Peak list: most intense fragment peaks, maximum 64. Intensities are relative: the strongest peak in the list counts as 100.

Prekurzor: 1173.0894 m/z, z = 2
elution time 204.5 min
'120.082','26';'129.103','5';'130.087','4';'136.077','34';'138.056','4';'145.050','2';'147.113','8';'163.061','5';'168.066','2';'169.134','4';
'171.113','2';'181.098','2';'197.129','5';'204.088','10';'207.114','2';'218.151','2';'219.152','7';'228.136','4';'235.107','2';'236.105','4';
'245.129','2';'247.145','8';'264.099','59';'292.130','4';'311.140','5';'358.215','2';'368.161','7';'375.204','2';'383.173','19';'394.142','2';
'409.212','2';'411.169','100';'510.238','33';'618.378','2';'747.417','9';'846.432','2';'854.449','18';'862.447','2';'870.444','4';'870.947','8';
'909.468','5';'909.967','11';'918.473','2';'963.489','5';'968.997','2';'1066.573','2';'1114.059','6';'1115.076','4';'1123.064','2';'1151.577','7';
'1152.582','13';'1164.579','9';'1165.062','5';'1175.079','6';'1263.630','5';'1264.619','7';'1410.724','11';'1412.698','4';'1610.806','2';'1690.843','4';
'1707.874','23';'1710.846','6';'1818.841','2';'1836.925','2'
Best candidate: [Carbamyl]-GYFVQPTVFSNVTDEMRIAK
ID confidence: 0.99
Modifications: carbamylation on the N-terminus
Monoisotopic mass: 2344.1522 Da
Precursor mass error: +5.1 ppm
Taxon: Homo sapiens
Neutral mass: 2344.164 Da
Order not fixed by the main ion series: T7-V8, S10-V12, M16-I18
Explained peaks: 147.11 (y1), 218.15 (y2), 618.38 (y5), 747.42 (y6), 862.45 (y7), 963.49 (y8), 1263.63 (y11), 1410.72 (y12), 1610.81 (y14), 1707.87 (y15), 854.45 (y15^2), 918.47 (y16^2), 1123.06 (y19^2), 264.10 (b2), 411.17 (b3), 510.24 (b4), 129.10 (y1-H2O), 130.09 (y1-NH3), 1690.84 (y15-NH3), 909.47 (y16-H2O^2), 909.97 (y16-NH3^2), 1114.06 (y19-H2O^2), 236.11 (a2), 383.17 (a3), 1164.58 (parent-NH3^2), 207.11 (int. FS-CO), 219.15 (int. FV-CO), 228.14 (int. VQ), 235.11 (int. FS), 247.15 (int. FV), 311.14 (int. YF), 375.20 (int. FVQ), 120.08 (imm(F)), 136.08 (imm(Y))

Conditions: The sample derives from Homo sapiens. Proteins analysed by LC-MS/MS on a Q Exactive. Recorded for this sample: method: Q Exactive, LC-MS/MS. Digested with trypsin. The experiment used HCD for fragmentation.